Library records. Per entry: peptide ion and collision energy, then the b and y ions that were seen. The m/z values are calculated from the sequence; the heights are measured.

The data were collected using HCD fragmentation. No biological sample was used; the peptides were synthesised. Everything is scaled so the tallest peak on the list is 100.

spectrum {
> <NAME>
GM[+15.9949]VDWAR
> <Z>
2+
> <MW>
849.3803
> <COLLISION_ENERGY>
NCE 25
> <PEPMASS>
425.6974
175.119|6 y1 / 205.064|50 b2 / 246.156|5 y2 / 304.133|4 b3 / 397.187|6 y6^2+ /
419.159|1 b4 / 432.235|30 y3 / 547.262|55 y4 / 646.331|100 y5
}

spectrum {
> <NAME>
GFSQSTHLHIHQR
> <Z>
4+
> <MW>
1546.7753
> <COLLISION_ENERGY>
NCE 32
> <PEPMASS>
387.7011
175.119|32 y1 / 205.097|17 b2 / 220.622|26 y3^2+ / 277.164|15 y4^2+ / 303.178|36 y2 /
314.179|9 y7^3+ / 345.693|26 y5^2+ / 347.862|2 y8^3+ / 376.872|4 y9^3+ / 402.235|23 y6^2+ /
419.558|2 y10^3+ / 440.236|100 y3 / 470.765|43 y7^2+ / 521.289|23 y8^2+ / 553.320|64 y4 /
564.805|62 y9^2+ / 672.350|4 y11^2+ / 690.379|92 y5 / 803.464|38 y6 / 940.522|4 y7
}

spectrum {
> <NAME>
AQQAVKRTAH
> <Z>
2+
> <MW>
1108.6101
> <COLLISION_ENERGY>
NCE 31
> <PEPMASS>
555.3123
156.077|96 y1 / 200.103|81 b2 / 227.114|8 y2 / 328.162|45 y3 / 399.199|34 b4 /
455.764|75 y8^2+ / 477.778|14 b9^2+ / 484.263|22 y4 / 498.267|14 b5 / 519.794|23 y9^2+ /
612.358|50 y5 / 711.426|59 y6 / 782.463|84 y7 / 910.522|100 y8 / 954.548|68 b9
}

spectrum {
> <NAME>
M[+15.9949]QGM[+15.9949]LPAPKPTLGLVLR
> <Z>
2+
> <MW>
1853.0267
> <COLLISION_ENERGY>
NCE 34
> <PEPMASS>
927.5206
175.119|7 y1 / 276.101|9 b2 / 288.203|2 y2 / 333.123|14 b3 / 387.271|2 y3 /
434.784|2 y8^2+ / 480.158|16 b4 / 547.358|6 y10^2+ / 557.377|5 y5 / 593.242|4 b5 /
631.403|16 y12^2+ / 670.461|2 y6 / 687.945|6 y13^2+ / 761.463|3 y14^2+ / 771.509|1 y7 /
789.974|6 y15^2+ / 854.003|1 y16^2+ / 868.561|30 y8 / 996.656|2 y9 / 1093.709|42 y10 /
1164.746|9 y11 / 1261.799|100 y12 / 1374.883|8 y13 / 1578.940|2 y15
}

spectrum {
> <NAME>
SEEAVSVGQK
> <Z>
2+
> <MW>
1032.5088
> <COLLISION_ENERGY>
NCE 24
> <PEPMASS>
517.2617
147.113|4 y1 / 217.082|82 b2 / 275.171|2 y2 / 309.184|1 y6^2+ / 332.193|15 y3 /
346.124|27 b3 / 409.224|4 y8^2+ / 417.162|26 b4 / 431.261|8 y4 / 473.746|2 y9^2+ /
516.230|11 b5 / 518.293|58 y5 / 603.262|2 b6 / 617.362|41 y6 / 688.399|52 y7 /
817.441|100 y8
}

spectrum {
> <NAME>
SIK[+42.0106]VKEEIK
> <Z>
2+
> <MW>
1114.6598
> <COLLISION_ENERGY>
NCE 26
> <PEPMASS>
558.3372
147.113|30 y1 / 201.123|17 b2 / 260.197|54 y2 / 371.229|46 b3 / 389.239|5 y3 /
428.742|3 b7^2+ / 458.279|100 y7^2+ / 470.297|14 b4 / 514.821|12 y8^2+ / 518.282|11 y4 /
646.377|28 y5 / 727.435|10 b6 / 745.445|52 y6 / 856.477|53 b7 / 915.551|63 y7 /
969.562|21 b8
}

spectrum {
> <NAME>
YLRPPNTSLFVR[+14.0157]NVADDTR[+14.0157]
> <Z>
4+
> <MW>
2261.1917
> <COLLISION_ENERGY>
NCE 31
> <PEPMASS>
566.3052
189.135|5 y1 / 265.658|3 b4^2+ / 277.155|11 b2 / 290.182|100 y2 / 314.184|2 b5^2+ /
371.206|7 b6^2+ / 405.209|12 y3 / 421.730|8 b7^2+ / 433.256|10 b3 / 465.246|9 b8^2+ /
520.236|14 y4 / 521.788|1 b9^2+ / 537.289|18 y9^2+ / 591.273|12 y5 / 595.322|3 b10^2+ /
610.655|8 y16^3+ / 610.823|73 y10^2+ / 662.689|86 y17^3+ / 667.365|54 y11^2+ / 690.342|2 y6 /
700.383|69 y18^3+ / 710.881|39 y12^2+ / 741.404|17 b6 / 761.405|21 y13^2+ / 786.936|4 b13^2+ /
804.385|4 y7 / 818.426|4 y14^2+ / 836.470|1 b14^2+ / 842.452|7 b7 / 915.479|8 y16^2+ /
929.484|8 b8 / 1042.568|2 b9
}

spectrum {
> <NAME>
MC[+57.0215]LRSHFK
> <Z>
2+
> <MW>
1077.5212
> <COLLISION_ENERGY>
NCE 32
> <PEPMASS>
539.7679
147.113|81 y1 / 292.078|16 b2 / 294.181|49 y2 / 393.181|49 b6^2+ / 466.715|18 b7^2+ /
474.248|22 y7^2+ / 518.272|12 y4 / 561.264|12 b4 / 648.296|11 b5 / 674.373|8 y5 /
785.355|100 b6 / 787.457|20 y6 / 932.423|29 b7 / 947.488|25 y7
}

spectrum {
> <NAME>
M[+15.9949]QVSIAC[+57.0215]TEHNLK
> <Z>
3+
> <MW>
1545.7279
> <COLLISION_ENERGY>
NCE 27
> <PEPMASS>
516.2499
147.113|8 y1 / 256.153|4 y4^2+ / 260.197|2 y2 / 276.101|27 b2 / 371.198|5 y6^2+ /
374.240|6 y3 / 375.170|22 b3 / 451.213|15 y7^2+ / 462.202|5 b4 / 486.732|45 y8^2+ /
511.299|15 y4 / 543.274|19 y9^2+ / 575.286|5 b5 / 586.790|100 y10^2+ / 636.324|81 y11^2+ /
640.341|11 y5 / 644.276|4 b11^2+ / 646.323|5 b6 / 700.354|9 y12^2+ / 741.389|21 y6 /
901.420|15 y7 / 972.457|18 y8 / 1085.541|1 y9 / 1172.573|2 y10
}

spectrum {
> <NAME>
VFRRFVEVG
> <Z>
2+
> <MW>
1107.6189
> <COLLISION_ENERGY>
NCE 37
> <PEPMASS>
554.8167
175.108|33 y2 / 247.144|8 b2 / 280.177|20 b4^2+ / 304.150|3 y3 / 353.711|11 b5^2+ /
403.245|15 b3 / 431.748|8 y7^2+ / 467.767|100 b7^2+ / 505.283|14 y8^2+ / 517.301|11 b8^2+ /
559.346|5 b4 / 706.388|14 y6 / 862.489|5 y7
}

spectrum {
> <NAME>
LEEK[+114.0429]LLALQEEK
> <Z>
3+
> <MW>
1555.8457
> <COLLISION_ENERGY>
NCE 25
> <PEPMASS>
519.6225
147.113|3 y1 / 243.134|20 b2 / 267.132|1 y4^2+ / 276.155|4 y2 / 307.661|2 b4^2+ /
323.674|10 y5^2+ / 359.193|8 y6^2+ / 364.203|9 b5^2+ / 372.177|5 b3 / 405.198|7 y3 /
415.735|9 y7^2+ / 420.745|12 b6^2+ / 456.263|10 b7^2+ / 512.805|2 b8^2+ / 533.257|31 y4 /
576.835|1 b9^2+ / 593.346|4 y9^2+ / 614.314|8 b4 / 646.341|50 y5 / 657.867|17 y10^2+ /
717.378|100 y6 / 722.388|9 y11^2+ / 727.398|41 b5 / 830.462|24 y7 / 840.483|13 b6 /
911.520|18 b7 / 943.546|4 y8 / 1024.604|1 b8
}

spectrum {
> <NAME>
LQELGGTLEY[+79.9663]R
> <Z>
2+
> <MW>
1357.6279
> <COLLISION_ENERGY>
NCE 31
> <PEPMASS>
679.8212
175.119|13 y1 / 242.150|68 b2 / 371.193|54 b3 / 418.149|14 y2 / 484.277|5 b4 /
494.729|1 y8^2+ / 547.191|12 y3 / 623.279|9 y10^2+ / 660.275|13 y4 / 761.323|13 y5 /
818.344|28 y6 / 875.366|100 y7 / 988.450|55 y8 / 1117.493|47 y9
}